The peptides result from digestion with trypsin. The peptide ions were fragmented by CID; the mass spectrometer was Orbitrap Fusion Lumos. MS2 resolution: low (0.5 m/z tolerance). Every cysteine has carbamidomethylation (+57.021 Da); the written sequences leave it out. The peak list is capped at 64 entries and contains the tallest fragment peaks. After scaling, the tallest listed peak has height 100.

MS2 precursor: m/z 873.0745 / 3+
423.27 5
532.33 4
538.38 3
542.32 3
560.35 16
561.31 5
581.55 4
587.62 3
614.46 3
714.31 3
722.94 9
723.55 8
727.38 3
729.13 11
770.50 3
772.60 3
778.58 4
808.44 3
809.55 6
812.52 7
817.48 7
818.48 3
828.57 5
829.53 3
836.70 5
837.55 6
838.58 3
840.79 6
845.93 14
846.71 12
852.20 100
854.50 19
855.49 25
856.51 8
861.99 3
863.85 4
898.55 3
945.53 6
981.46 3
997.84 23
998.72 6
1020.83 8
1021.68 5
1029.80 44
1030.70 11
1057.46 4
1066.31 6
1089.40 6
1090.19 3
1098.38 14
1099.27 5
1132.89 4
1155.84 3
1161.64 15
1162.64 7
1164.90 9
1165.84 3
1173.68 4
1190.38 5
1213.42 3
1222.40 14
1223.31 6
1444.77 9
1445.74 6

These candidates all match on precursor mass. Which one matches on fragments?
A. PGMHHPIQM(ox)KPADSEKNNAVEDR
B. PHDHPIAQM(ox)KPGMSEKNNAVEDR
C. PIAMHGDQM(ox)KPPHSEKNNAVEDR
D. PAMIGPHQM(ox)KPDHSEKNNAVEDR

A, i.e. PGMHHPIQM(ox)KPADSEKNNAVEDR. How many b and y ions does each candidate match? 20 for A, 11 for B, 10 for C and 9 for D.

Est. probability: 98%
Peak identities: b4 (423.27) | b5-H2O (542.32) | b5 (560.35) | b5 13C (561.31) | y13^2 (722.94) | b13^2 (729.13) | b7 (770.50) | y7 (817.48) | y7 13C (818.48) | b8 (898.55) | y8 (945.53) | y18^2 (1029.80) | y19^2 (1098.38) | y10 (1161.64) | y10 13C (1162.64) | b21^2 (1164.90) | b10 (1173.68) | b22^2 (1222.40) | y13 (1444.77) | y13 13C (1445.74)